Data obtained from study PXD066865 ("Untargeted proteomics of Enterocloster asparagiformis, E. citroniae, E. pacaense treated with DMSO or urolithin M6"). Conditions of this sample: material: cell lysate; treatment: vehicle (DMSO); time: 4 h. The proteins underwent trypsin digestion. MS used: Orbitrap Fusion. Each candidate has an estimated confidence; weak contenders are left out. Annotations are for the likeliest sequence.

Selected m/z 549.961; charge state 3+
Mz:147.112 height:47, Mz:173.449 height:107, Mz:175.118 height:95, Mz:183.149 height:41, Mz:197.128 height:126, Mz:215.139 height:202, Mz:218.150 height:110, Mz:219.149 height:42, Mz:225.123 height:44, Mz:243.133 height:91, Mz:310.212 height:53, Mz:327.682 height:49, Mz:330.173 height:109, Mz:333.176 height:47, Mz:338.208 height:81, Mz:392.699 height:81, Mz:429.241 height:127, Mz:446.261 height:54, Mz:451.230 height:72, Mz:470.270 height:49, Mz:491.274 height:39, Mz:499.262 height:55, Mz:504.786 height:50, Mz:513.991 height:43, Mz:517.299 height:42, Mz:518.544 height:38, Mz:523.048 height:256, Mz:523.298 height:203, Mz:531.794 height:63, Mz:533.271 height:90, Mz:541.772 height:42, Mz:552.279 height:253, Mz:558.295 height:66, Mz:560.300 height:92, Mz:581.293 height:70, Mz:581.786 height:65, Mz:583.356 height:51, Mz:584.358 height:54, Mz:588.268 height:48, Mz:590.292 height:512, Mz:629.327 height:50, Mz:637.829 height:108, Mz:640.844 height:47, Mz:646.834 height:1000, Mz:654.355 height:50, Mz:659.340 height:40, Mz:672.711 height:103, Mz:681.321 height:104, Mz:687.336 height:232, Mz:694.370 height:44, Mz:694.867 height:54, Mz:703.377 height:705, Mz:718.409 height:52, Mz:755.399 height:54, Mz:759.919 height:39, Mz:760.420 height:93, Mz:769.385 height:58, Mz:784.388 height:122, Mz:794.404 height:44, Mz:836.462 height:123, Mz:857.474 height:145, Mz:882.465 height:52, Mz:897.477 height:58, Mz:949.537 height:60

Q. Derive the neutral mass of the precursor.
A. Using (m/z − 1.00728) × 3, the mass is 1646.861 Da.

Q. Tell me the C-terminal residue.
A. Arginine, written R.

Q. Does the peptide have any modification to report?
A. No, none to report.

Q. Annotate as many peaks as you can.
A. 175.118 = y1+; 451.230 = y3+; 552.279 = y4+; 681.321 = y5+; 794.404 = y6+; 533.271 = y8++; 590.292 = y9++; 646.834 = y10++; 703.377 = y11++; 759.919 = y12++; 243.133 = b2+; 637.829 = y10-H2O++; 694.370 = y11-H2O++; 694.867 = y11-NH3++; 225.123 = b2-H2O+; 338.208 = b3-H2O+; 836.462 = b7-H2O+; 215.139 = a2+; 499.262 = LNRD internal

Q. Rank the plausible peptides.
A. ELILNRDLETFER
Estimated confidence: 99%

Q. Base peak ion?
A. m/z 646.834 is identified as y10++, representing the last 10 residues (LNRDLETFER), charge 2+.

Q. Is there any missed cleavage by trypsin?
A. Count: 1. Location: after R6.